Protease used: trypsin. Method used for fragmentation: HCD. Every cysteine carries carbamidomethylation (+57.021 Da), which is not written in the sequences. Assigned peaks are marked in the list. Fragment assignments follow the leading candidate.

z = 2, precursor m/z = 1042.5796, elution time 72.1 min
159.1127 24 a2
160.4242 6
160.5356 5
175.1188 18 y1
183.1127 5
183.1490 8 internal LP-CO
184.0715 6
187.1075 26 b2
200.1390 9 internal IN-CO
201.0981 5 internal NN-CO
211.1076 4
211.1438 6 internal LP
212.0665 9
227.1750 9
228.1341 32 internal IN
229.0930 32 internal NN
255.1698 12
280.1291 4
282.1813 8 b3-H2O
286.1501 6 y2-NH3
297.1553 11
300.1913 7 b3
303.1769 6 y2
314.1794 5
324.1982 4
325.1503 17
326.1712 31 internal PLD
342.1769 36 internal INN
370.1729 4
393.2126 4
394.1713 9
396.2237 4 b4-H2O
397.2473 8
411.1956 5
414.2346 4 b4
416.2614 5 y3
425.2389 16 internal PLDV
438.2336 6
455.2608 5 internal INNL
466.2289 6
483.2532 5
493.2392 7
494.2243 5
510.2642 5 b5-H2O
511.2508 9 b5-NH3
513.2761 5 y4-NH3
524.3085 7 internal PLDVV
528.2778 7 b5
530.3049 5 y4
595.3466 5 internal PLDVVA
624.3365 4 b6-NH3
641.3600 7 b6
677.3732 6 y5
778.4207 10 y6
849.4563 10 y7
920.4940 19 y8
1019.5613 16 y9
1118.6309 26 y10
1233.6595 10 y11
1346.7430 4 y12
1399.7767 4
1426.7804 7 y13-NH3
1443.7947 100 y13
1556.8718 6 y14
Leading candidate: SVINNLPLDVVAATFNLQR
Probability: 99%
Modifications: none; Chemical formula: C93H154N26O28; Theoretical neutral mass: 2083.1426 Da; Precursor error: +1.0 ppm; Intensity explained: 78%; Backbone bonds with an ion: 17 of 18; Neutral mass: 2083.145 Da; Specificity: one end was not made by the enzyme